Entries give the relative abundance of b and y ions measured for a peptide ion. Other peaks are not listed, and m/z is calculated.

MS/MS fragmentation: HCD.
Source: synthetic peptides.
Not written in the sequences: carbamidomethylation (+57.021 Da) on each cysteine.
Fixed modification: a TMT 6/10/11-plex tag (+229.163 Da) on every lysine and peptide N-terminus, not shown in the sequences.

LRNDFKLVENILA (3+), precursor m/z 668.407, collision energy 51
pic 364.716 / 100 (b4(2+))
pic 728.425 / 63 (b4)
pic 343.254 / 48 (b1)
pic 616.879 / 45 (b6(2+))
pic 673.421 / 28 (b7(2+))
pic 203.139 / 26 (y2)
pic 875.494 / 26 (b5)
pic 250.181 / 20 (b2(2+))
pic 499.355 / 20 (b2)
pic 613.398 / 15 (b3)
pic 722.956 / 14 (b8(2+))
pic 844.498 / 10 (b10(2+))
pic 307.203 / 9 (b3(2+))
pic 438.250 / 8 (b5(2+))
pic 787.477 / 6 (b9(2+))
pic 638.397 / 4 (y9(2+))

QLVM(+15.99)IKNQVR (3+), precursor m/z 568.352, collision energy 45
pic 358.229 / 100 (b1)
pic 471.313 / 86 (b2)
pic 175.119 / 57 (y1)
pic 570.381 / 45 (b3)
pic 516.289 / 10 (y4)
pic 493.819 / 7 (y6(2+))
pic 274.187 / 6 (y2)
pic 717.417 / 6 (b4)
pic 873.547 / 6 (y5)
pic 402.246 / 5 (y3)
pic 986.631 / 5 (y6)
pic 437.277 / 4 (y5(2+))
pic 830.501 / 3 (b5)
pic 715.434 / 2 (b8(2+))
pic 651.404 / 1 (b7(2+))

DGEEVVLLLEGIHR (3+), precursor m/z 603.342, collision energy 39
pic 759.372 / 100 (b5)
pic 660.304 / 86 (b4)
pic 724.410 / 67 (y6)
pic 858.441 / 67 (b6)
pic 482.283 / 63 (y4)
pic 611.326 / 61 (y5)
pic 837.494 / 42 (y7)
pic 175.119 / 34 (y1)
pic 971.525 / 25 (b7)
pic 950.578 / 23 (y8)
pic 531.261 / 16 (b3)
pic 312.178 / 12 (y2)
pic 362.709 / 7 (y6(2+))
pic 425.262 / 6 (y3)
pic 419.251 / 5 (y7(2+))
pic 1049.647 / 5 (y9)
pic 1084.609 / 4 (b8)
pic 241.645 / 3 (y4(2+))
pic 345.197 / 3 (b1)
pic 402.219 / 3 (b2)
pic 306.167 / 2 (y5(2+))
pic 475.793 / 2 (y8(2+))
pic 156.593 / 1 (y2(2+))